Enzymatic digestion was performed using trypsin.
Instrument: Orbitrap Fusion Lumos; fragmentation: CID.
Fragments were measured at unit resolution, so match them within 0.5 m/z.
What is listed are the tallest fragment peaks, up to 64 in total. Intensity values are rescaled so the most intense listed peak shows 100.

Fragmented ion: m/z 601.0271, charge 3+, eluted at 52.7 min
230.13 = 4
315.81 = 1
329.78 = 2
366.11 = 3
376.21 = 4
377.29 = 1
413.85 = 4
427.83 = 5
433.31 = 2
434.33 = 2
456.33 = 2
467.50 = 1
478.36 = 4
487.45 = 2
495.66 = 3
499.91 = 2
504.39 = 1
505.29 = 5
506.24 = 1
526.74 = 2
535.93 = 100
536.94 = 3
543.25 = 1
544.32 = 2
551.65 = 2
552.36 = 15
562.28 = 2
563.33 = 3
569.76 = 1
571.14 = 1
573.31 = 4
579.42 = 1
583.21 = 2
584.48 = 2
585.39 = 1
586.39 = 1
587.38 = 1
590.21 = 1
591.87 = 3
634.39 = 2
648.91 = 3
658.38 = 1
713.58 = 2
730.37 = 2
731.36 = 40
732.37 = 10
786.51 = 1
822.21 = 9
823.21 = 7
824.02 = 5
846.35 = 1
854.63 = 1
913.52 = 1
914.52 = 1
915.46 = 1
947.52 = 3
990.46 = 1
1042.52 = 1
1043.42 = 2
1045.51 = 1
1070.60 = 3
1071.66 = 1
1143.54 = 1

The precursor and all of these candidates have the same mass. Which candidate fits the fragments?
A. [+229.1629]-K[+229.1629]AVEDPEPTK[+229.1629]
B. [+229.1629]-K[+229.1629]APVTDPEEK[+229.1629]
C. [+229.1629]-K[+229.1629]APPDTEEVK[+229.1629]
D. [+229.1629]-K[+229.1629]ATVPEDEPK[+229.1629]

B
Series b and y, matched ions: 7 for A, 19 for B, 6 for C and 10 for D.

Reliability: firm
Interpreted peaks: 329.78 is b2^2+; 366.11 is y4^2+; 376.21 is y1; 377.29 is y1 iso1; 427.83 is b4^2+; 478.36 is b5^2+; 505.29 is y2; 506.24 is y2 iso1; 535.93 is b6^2+; 563.33 is y8-H2O^2+; 584.48 is b7^2+; 648.91 is b8^2+; 713.58 is b9^2+; 731.36 is y4; 732.37 is y4 iso1; 947.52 is y6; 1070.60 is b6; 1071.66 is b6 iso1